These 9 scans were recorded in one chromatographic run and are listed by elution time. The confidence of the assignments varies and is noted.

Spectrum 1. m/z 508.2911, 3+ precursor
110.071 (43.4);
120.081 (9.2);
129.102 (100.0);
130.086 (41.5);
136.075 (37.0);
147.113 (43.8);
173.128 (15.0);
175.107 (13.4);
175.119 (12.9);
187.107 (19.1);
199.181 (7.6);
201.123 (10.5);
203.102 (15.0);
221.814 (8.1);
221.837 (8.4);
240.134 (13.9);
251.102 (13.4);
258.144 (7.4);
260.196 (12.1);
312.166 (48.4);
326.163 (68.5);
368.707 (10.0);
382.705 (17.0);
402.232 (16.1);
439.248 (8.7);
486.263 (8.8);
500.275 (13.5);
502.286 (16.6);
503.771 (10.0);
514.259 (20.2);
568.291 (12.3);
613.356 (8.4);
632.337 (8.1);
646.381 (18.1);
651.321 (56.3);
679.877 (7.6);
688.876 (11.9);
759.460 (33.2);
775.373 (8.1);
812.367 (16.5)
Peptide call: EREVHILEEKLK (98%)
Modifications: none
Molecular formula: C67H115N19O21
Cleavages seen: 8 of 11
Organism: Homo sapiens
Precursor neutral mass: 1521.851 Da
Matched peaks:
147.113	y1
260.196	y2
646.381	y5
759.460	y6
514.259	b4
651.321	b5
326.163	b5^2
382.705	b6^2
439.248	b7^2
503.771	b8^2
568.291	b9^2
632.337	b10^2
688.876	b11^2
129.102	y1-18
130.086	y1-17
679.877	b11-18^2
486.263	a4
502.286	precursor-18^3
240.134	internal EK-18
258.144	internal EK
110.071	immonium H

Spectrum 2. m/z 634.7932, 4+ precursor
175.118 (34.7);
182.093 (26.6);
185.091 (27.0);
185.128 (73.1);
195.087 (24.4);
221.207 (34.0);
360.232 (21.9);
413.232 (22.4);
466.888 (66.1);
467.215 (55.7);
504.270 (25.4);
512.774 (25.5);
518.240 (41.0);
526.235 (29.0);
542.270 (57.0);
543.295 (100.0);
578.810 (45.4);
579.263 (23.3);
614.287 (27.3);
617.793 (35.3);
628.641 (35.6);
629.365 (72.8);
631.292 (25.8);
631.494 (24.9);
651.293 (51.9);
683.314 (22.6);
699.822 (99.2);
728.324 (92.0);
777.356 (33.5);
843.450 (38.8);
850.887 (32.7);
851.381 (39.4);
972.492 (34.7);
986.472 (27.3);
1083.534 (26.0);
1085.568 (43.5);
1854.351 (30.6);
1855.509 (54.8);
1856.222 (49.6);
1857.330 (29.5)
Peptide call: LEHSSFPEGPGPGSGDEANGPRGER (90%)
Modifications: none
Molecular formula: C105H158N34O40
Cleavages seen: 6 of 24
Organism: Homo sapiens
Precursor neutral mass: 2535.144 Da
Matched peaks:
175.118	y1
579.263	y11^2
651.293	y13^2
699.822	y14^2
466.888	y14^3
728.324	y15^2
518.240	y16^3
683.314	b6-18

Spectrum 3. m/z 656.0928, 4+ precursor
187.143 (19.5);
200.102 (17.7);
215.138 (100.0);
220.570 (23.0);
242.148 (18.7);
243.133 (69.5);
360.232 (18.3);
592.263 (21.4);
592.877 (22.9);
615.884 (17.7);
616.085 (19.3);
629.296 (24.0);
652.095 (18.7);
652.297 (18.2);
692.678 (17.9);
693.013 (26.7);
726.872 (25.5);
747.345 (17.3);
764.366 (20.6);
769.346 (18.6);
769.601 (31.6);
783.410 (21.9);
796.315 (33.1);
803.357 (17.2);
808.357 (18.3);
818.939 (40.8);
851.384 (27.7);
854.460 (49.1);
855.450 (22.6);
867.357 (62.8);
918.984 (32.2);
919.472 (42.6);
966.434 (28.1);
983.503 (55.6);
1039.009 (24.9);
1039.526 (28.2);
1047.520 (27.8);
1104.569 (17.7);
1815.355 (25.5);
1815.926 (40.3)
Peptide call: LEATLQEEAAIQQEHREKELQK (90%)
Modifications: none
Molecular formula: C111H185N33O40
Cleavages seen: 8 of 21
Organism: Homo sapiens
Precursor neutral mass: 2620.342 Da
Matched peaks:
726.872	y11^2
783.410	y12^2
818.939	y13^2
854.460	y14^2
918.984	y15^2
983.503	y16^2
1047.520	y17^2
243.133	b2
1039.009	y17-17^2
215.138	a2

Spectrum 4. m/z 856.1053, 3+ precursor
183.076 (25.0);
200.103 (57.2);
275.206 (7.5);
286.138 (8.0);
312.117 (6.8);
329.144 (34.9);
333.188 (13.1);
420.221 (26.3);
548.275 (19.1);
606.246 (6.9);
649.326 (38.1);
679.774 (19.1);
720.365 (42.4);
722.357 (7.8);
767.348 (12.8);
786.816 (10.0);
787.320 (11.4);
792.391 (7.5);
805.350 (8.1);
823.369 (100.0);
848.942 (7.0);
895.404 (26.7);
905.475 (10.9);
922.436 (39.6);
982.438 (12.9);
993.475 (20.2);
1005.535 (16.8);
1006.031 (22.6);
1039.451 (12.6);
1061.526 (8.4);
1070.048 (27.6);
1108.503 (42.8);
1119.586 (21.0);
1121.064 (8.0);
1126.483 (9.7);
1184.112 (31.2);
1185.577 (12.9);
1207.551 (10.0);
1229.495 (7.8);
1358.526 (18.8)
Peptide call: AQEVEAELLESHQEETNQLLKK (90%)
Modifications: none
Molecular formula: C109H180N30O41
Cleavages seen: 8 of 21
Organism: Homo sapiens
Precursor neutral mass: 2565.294 Da
Matched peaks:
275.206	y2
792.391	y13^2
848.942	y14^2
905.475	y15^2
1005.535	y17^2
1070.048	y18^2
1119.586	y19^2
1184.112	y20^2
200.103	b2
329.144	b3
1061.526	y18-17^2
183.076	b2-17
312.117	b3-17
1006.031	y17^2+i

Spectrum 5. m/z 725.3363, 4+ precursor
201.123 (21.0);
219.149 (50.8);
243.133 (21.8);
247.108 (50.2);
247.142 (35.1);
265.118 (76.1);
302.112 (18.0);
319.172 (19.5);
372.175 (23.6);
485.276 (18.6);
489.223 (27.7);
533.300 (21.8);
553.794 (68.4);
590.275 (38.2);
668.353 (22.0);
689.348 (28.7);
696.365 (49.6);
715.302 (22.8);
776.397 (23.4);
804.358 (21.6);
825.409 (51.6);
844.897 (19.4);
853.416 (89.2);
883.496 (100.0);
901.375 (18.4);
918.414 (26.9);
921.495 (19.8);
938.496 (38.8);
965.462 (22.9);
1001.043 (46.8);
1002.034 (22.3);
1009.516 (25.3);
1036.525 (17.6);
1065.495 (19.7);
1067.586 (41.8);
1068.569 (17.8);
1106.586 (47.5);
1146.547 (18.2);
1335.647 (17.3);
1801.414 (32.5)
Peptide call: EYWDYEAHVPSWGNQDDYQLVRK (60%); another sequence or form (40%)
Precursor neutral mass: 2897.316 Da
Matched peaks:
1036.525	y8
1335.647	y11
853.416	y14^2
844.897	y14-17^2
265.118	a2
Likely also present: ATSSGRLPLPSPALEYTLGSR/3 at m/z 725.06, with y3 319.172, y5 533.300, y6 696.365, y7 825.409, b9 883.496, y8 938.496, b11 1067.586, y10 1106.586

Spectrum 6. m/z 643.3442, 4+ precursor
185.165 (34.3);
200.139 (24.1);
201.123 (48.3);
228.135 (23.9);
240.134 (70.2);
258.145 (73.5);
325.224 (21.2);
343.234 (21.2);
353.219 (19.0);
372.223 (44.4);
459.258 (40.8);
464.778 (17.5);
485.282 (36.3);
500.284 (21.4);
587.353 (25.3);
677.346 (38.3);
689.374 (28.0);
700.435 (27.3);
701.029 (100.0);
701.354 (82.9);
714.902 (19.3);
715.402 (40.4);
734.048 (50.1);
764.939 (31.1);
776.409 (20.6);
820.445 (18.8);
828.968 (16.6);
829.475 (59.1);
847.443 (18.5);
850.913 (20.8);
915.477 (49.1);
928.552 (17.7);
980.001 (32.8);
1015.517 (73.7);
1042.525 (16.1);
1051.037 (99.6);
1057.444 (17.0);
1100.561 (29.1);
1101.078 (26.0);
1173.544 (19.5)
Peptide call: LGSLVAAEWRPEEGFVELKSPAGK (99%)
Modifications: none
Molecular formula: C117H184N30O35
Cleavages seen: 12 of 23
Organism: Homo sapiens
Precursor neutral mass: 2569.348 Da
Matched peaks:
372.223	y4
459.258	y5
587.353	y6
700.435	y7
829.475	y8
928.552	y9
464.778	y9^2
915.477	y16^2
980.001	y17^2
1015.517	y18^2
677.346	y18^3
1051.037	y19^2
701.029	y19^3
1100.561	y20^2
734.048	y20^3
258.145	b3
1042.525	y19-17^2
240.134	b3-18
353.219	b4-18
201.123	internal SL

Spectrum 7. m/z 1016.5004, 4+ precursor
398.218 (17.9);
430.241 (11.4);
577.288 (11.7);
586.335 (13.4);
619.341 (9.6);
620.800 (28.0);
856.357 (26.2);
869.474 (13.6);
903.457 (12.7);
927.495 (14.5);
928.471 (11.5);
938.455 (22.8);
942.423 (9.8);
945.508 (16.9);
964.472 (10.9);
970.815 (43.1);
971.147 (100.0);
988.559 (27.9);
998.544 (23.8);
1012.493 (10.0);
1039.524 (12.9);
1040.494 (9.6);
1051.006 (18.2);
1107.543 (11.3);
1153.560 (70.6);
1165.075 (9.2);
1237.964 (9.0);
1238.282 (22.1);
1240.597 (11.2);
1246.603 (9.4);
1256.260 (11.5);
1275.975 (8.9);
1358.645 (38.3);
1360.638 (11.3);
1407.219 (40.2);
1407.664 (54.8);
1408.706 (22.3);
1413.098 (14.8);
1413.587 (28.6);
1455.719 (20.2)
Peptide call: LALPGHAESYNPPPEYLLSEEERLAWEQQEPGERK (60%); another sequence or form (40%)
Precursor neutral mass: 4061.972 Da
Matched peaks:
586.335	y5
1051.006	y17^2
1107.543	y18^2
1358.645	y22^2
938.455	y23^3
1455.719	y24^2
970.815	y24^3
1039.524	b10
1153.560	b11
577.288	b11^2
971.147	y24^3+i

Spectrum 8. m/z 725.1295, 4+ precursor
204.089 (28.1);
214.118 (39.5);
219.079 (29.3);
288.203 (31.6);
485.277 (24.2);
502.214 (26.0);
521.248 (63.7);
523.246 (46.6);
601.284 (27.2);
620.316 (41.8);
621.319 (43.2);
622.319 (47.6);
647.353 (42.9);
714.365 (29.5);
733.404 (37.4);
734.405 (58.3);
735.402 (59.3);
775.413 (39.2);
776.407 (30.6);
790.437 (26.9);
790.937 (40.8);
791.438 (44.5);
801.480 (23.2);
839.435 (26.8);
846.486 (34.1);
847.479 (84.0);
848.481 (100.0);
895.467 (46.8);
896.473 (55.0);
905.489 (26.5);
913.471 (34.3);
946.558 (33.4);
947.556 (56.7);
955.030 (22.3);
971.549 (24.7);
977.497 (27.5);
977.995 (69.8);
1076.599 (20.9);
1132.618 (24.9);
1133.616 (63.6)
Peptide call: NVFDFLNEKLQGQAPGALEAGAAPAGRR (60%); another sequence or form (40%)
Precursor neutral mass: 2896.489 Da
Matched peaks:
647.353	y14^2
775.413	y17^2
839.435	y18^2
895.467	y26^3
214.118	b2
Likely also present: SDIGEVILVGGMTR/2 at m/z 723.88, with b5 502.214, y5 521.248, b6 601.284, y6 620.316, b7 714.365, y7 733.404, y8 846.486

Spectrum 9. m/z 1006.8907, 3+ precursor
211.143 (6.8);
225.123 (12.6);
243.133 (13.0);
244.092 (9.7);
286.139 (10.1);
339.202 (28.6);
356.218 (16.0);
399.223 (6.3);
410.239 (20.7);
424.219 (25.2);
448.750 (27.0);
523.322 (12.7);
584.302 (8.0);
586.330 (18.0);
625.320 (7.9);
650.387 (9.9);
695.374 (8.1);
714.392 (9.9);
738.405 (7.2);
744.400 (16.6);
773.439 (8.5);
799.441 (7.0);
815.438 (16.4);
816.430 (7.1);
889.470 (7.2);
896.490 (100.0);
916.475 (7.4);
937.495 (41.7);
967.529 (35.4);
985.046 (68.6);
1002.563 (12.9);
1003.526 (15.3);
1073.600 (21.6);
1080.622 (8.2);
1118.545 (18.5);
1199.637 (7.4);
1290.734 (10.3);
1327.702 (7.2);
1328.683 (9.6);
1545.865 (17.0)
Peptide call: (+42.01)-SLLGDPLQALPPSAAPTGPLLAPPAGATLNR (90%)
Modifications: acetylation on the N-terminus
Molecular formula: C136H224N36O41
Cleavages seen: 12 of 30
Organism: Homo sapiens
Precursor neutral mass: 3017.650 Da
Matched peaks:
799.441	y8
896.490	y9
448.750	y9^2
967.529	y10
1080.622	y11
1290.734	y13
1545.865	y16
773.439	y16^2
985.046	y21^2
243.133	b2
356.218	b3
625.320	b6
738.405	b7
937.495	b9
225.123	b2-18
211.143	internal PL
286.139	internal LGD
339.202	internal PLQ
399.223	internal LLGD
410.239	internal PLQA
424.219	internal PPSAA
523.322	internal PLQAL

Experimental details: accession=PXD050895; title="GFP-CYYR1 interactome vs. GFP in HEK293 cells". This sample is of Homo sapiens origin. Sample conditions: strain: HEK293; material: cell lysate; extract: GFP-Trap affinity pull-down. Digestion protease: trypsin. Precursors were fragmented using HCD; instrument: Q Exactive HF-X.